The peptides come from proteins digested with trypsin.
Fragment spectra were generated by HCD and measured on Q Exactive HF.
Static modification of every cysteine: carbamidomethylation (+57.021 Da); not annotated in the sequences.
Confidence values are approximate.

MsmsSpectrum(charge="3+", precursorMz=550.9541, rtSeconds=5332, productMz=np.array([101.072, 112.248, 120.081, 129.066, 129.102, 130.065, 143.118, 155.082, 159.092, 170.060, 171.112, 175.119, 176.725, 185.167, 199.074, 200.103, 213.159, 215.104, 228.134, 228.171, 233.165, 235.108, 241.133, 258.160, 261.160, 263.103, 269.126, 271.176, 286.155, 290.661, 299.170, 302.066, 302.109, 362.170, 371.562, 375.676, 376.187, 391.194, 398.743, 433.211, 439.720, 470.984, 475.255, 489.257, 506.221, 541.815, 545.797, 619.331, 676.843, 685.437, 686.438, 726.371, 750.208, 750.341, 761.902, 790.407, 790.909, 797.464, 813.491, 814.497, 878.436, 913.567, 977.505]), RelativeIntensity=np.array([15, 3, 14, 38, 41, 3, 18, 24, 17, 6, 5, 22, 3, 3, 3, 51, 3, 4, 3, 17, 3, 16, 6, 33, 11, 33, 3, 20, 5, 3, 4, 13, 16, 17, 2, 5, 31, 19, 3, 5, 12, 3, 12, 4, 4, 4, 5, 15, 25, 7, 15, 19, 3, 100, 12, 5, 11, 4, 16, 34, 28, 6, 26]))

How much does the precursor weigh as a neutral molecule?
Computed: 1649.840 Da. Method: (m/z − 1.00728) × 3.

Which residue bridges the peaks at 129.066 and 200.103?
The difference is 71.037, which corresponds to alanine (A), residue mass 71.037.

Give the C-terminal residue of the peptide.
Arginine, i.e. R.

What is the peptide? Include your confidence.
AGAVDFIVKPFDTDR - 99%

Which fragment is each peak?
- a2, 101.072
- F immonium, 120.081
- b2, 129.066
- int. AV-CO, 143.118
- int. AV, 171.112
- y1, 175.119
- int. IV-CO, 185.167
- b3, 200.103
- int. IV, 213.159
- int. VD, 215.104
- int. GAV, 228.134
- int. VK, 228.171
- int. FI-CO, 233.165
- int. DF-CO, 235.108
- int. FI, 261.160
- int. DF, 263.103
- a4, 271.176
- b4, 299.170
- int. VDF, 362.170
- y6²⁺, 375.676
- int. DFI, 376.187
- y3, 391.194
- int. AVDF, 433.211
- y7²⁺, 439.720
- int. VDFI, 475.255
- y8²⁺, 489.257
- y4, 506.221
- y9²⁺, 545.797
- y10²⁺, 619.331
- y11²⁺, 676.843
- y12²⁺, 726.371
- y6, 750.341
- y13²⁺, 761.902
- y14²⁺, 790.407
- y7, 878.436
- y8, 977.505

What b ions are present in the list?
b2, b3 and b4.

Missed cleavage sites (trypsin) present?
The peptide contains none.